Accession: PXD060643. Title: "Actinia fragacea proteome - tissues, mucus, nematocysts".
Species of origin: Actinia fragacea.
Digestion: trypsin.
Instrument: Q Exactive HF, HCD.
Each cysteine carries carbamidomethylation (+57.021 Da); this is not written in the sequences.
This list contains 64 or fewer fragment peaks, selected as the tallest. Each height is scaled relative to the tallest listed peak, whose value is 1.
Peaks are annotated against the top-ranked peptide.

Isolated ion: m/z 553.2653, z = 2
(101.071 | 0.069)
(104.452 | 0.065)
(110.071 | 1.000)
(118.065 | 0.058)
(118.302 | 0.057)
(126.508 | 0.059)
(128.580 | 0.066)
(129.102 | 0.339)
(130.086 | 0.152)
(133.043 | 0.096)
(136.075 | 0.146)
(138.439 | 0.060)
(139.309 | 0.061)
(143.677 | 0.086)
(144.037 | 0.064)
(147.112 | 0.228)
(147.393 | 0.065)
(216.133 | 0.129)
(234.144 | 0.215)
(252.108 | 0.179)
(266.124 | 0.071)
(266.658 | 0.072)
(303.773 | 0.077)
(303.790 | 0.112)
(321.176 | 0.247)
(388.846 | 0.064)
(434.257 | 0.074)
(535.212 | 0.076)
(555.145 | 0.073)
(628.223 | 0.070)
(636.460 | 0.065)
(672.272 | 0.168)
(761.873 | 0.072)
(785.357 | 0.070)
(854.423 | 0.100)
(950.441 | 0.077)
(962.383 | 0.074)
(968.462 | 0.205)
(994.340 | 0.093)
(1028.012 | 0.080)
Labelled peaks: 147.112 is y1, 234.144 is y2, 321.176 is y3, 434.257 is y4, 854.423 is y7, 968.462 is y8, 252.108 is b2, 672.272 is b5, 785.357 is b6, 129.102 is y1-H2O, 130.086 is y1-NH3, 216.133 is y2-H2O, 535.212 is internal NEYQ, 101.071 is imm Q, 110.071 is imm H, 136.075 is imm Y
Assignment: HNEYQISSK
Confidence in the match: 99%
Mods: none | Calculated mass: 1104.5200 Da | Mass error: -3.6 ppm | Bond coverage: 6 of 8 | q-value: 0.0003 | Precursor neutral mass: 1104.516 Da